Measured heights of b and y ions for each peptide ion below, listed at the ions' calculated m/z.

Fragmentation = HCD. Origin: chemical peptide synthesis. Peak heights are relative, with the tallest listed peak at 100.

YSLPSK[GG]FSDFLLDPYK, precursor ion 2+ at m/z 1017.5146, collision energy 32
147.113 (10%) <y1>
251.103 (19%) <b2>
310.176 (15%) <y2>
407.229 (100%) <y3>
461.239 (3%) <b4>
522.256 (29%) <y4>
635.340 (11%) <y5>
743.882 (7%) <y11++>
748.424 (9%) <y6>
787.398 (8%) <y12++>
835.925 (98%) <y13++>
892.467 (18%) <y14++>
895.492 (15%) <y7>
937.478 (4%) <b7>
1010.519 (10%) <y8>
1097.551 (32%) <y9>
1244.620 (48%) <y10>
1486.758 (8%) <y11>
1573.790 (14%) <y12>
1670.842 (30%) <y13>

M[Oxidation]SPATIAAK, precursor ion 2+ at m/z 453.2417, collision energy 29
147.113 (12%) <y1>
218.150 (10%) <y2>
235.075 (40%) <b2>
289.187 (18%) <y3>
336.208 (43%) <y7++>
379.724 (1%) <y8++>
402.271 (9%) <y4>
503.319 (22%) <y5>
574.356 (23%) <y6>
671.409 (100%) <y7>
758.441 (12%) <y8>

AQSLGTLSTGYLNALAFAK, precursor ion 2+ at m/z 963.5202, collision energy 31
147.113 (16%) <y1>
200.103 (40%) <b2>
218.150 (22%) <y2>
287.135 (39%) <b3>
365.218 (25%) <y3>
400.219 (6%) <b4>
436.255 (47%) <y4>
457.241 (6%) <b5>
549.340 (28%) <y5>
558.288 (7%) <b6>
620.377 (13%) <y6>
734.420 (24%) <y7>
735.404 (7%) <y14++>
847.504 (22%) <y8>
1010.567 (13%) <y9>
1067.588 (45%) <y10>
1168.636 (47%) <y11>
1255.668 (100%) <y12>
1368.752 (37%) <y13>
1469.800 (16%) <y14>
1526.821 (38%) <y15>

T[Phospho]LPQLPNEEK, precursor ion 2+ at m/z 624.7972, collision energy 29
147.113 (6%) <y1>
276.155 (6%) <y2>
295.105 (1%) <b2>
477.748 (100%) <y8++>
534.290 (8%) <y9++>
616.294 (26%) <y5>
729.378 (15%) <y6>
857.436 (15%) <y7>
954.489 (47%) <y8>
1067.573 (6%) <y9>

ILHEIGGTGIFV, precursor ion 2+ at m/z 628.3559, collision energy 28
118.086 (5%) <y1>
265.155 (97%) <y2>
364.234 (5%) <b3>
439.740 (7%) <b9++>
493.277 (17%) <b4>
496.282 (3%) <b10++>
569.816 (1%) <b11++>
606.361 (16%) <b5>
663.382 (7%) <b6>
720.404 (6%) <b7>
821.452 (13%) <b8>
878.473 (81%) <b9>
991.557 (100%) <b10>
1138.625 (10%) <b11>

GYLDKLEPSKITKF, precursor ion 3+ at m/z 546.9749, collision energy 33
166.086 (79%) <y1>
221.092 (100%) <b2>
289.153 (5%) <b5++>
294.181 (38%) <y2>
318.708 (7%) <y5++>
334.176 (16%) <b3>
362.224 (3%) <y6++>
395.229 (27%) <y3>
410.216 (2%) <b7++>
410.750 (83%) <y7++>
449.203 (10%) <b4>
475.271 (2%) <y8++>
508.313 (22%) <y4>
531.813 (4%) <y9++>
577.298 (6%) <b5>
595.861 (27%) <y10++>
622.848 (3%) <b11++>
636.408 (16%) <y5>
653.374 (38%) <y11++>
690.382 (17%) <b6>
709.916 (48%) <y12++>
723.440 (12%) <y6>
737.419 (7%) <b13++>
791.448 (3%) <y13++>
819.425 (27%) <b7>
820.493 (48%) <y7>
949.535 (13%) <y8>
1003.509 (3%) <b9>
1062.619 (12%) <y9>
1131.604 (1%) <b10>
1244.688 (2%) <b11>
1345.736 (2%) <b12>